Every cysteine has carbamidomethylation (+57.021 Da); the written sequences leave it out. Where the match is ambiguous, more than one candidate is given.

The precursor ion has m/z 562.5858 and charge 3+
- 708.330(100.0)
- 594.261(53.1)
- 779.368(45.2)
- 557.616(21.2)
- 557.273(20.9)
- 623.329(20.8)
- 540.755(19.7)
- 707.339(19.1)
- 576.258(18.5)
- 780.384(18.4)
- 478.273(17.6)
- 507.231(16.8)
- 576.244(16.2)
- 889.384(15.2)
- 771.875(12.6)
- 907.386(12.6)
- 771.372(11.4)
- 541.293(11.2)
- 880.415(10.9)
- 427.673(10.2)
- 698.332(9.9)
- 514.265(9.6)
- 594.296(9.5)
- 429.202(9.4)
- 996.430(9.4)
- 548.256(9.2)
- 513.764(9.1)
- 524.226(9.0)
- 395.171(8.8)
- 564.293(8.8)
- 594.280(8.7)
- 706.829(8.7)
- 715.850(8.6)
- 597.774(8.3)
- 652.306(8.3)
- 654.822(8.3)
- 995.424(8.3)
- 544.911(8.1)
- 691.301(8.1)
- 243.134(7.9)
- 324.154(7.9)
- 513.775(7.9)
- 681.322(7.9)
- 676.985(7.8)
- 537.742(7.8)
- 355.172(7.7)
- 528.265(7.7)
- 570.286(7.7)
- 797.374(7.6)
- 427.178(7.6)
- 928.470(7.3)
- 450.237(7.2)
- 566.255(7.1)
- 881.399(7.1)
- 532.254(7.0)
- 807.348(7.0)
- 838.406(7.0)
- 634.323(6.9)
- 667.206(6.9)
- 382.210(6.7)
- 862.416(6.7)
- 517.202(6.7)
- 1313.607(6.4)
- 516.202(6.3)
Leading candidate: HTGPNSPDTAN[+0.9840]DGFVR
Est. probability: 40%
Measured neutral mass: 1684.736 Da
Fragment annotation: 478.273: y4, 507.231: b5, 537.742: y10-H2O²⁺, 576.258: b6-H2O, 594.261: b6, 691.301: y6-NH3, 708.330: y6, 779.368: y7, 880.415: y8, 889.384: b9-H2O, 907.386: b9

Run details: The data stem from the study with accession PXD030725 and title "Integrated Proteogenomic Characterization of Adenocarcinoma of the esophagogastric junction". Sample species: Homo sapiens. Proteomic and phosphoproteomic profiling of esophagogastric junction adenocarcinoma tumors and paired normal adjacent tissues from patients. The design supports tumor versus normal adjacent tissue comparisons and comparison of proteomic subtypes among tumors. The protease used was trypsin. Spectra were acquired on autoflex.